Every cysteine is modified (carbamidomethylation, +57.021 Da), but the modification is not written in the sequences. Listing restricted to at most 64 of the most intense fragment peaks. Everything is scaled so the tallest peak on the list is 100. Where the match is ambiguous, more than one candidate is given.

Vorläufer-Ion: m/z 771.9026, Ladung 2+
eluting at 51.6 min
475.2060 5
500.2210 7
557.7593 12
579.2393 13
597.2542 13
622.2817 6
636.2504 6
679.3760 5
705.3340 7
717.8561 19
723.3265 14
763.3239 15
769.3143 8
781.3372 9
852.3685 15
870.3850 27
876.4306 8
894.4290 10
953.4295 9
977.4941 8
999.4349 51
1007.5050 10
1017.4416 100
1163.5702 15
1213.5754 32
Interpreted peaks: {"b6": 769.31, "b7": 870.39, "b8": 1017.44, "b10": 1213.58, "b4-H2O": 475.21, "b5-H2O": 622.28, "b7-H2O": 852.37, "b8-H2O": 999.43}
Best hit: M[Oxidation]PTFFETFPVVLV
Est. probability: 0.60
Also possible: something else 0.40
Neutral mass: 1541.791 Da

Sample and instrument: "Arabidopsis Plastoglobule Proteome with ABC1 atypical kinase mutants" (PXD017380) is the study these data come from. organism=Arabidopsis thaliana. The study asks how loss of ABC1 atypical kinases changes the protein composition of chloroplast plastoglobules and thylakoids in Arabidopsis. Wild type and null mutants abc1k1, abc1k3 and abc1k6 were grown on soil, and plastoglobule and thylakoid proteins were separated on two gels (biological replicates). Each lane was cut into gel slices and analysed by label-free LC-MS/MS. The sample: strain: Col-0; time: 2.5 weeks growth; medium: soil, 16 hour photoperiod. Proteins were proteolysed with trypsin. The experiment used Q Exactive as its mass spectrometer.